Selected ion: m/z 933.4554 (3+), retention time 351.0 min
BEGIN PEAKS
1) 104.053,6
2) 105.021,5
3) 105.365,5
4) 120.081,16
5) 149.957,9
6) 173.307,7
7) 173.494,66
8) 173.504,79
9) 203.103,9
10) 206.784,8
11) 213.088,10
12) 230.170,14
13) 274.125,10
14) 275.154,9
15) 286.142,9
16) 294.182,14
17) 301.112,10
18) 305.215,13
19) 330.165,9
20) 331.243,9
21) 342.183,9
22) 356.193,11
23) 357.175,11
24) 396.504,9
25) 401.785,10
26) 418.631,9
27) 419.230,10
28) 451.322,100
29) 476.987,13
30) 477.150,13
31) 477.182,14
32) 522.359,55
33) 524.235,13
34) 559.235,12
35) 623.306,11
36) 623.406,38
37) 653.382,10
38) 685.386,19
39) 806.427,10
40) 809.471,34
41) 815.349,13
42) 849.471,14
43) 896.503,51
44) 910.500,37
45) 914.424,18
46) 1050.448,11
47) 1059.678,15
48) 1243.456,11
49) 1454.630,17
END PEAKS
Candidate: AEGSDVANAVLDGADC[Carbamidomethyl]IMLSGETAK[TMTpro], probability 0.90
Mods: carbamidomethylation on C16 and a TMTpro tag on K25 | Monoisotopic mass: 2797.3435 Da | Matched intensity: 41% | Bond coverage: 8 of 24 | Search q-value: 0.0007 | Source protein: Pyruvate kinase PKM (Pkm, P52480) | Species: Mus musculus | Residues the ladder does not order: A1-V6, A7-A9, L11-L19, G21-E22
Fragment ions:
y1+ 451.322
y2+ 522.359
y3+ 623.406
y5+ 809.471
y6+ 896.503
b6+ 559.235
b9+ 815.349
b10+ 914.424
internal DVA 286.142
internal VANA 356.193
internal LDGA 357.175
imm. M 104.053
whole tag 305.215

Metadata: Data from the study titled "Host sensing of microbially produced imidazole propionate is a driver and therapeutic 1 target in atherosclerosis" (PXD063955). Organism: Mus musculus. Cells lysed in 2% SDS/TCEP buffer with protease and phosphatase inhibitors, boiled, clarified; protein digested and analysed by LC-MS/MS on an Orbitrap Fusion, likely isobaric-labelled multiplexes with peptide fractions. The peptides come from proteins digested with trypsin. The instrument in this experiment was Orbitrap Fusion; ions were fragmented by HCD.